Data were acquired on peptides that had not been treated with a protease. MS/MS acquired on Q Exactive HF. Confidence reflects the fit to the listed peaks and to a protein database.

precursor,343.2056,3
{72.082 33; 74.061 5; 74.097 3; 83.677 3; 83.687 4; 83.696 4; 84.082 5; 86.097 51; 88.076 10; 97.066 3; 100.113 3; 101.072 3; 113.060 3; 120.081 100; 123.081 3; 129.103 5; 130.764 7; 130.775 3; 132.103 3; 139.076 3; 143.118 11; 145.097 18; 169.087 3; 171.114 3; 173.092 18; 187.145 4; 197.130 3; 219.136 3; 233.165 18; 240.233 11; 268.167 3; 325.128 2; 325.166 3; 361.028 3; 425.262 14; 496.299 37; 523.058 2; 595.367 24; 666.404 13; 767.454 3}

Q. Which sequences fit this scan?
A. FLTAVAHRL
Posterior probability: 0.99
Close rivals: none in contention

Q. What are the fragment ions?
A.
72.082  imm. V
74.061  imm. T
86.097  imm. L/I
120.081  imm. F
132.103  y1
143.118  int AV-CO
145.097  int TA-CO
171.114  int AV
173.092  int TA
233.165  a2
425.262  y3
496.299  y4
595.367  y5
666.404  y6
767.454  y7

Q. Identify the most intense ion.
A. m/z 120.081, ion imm. F, the immonium ion of phenylalanine.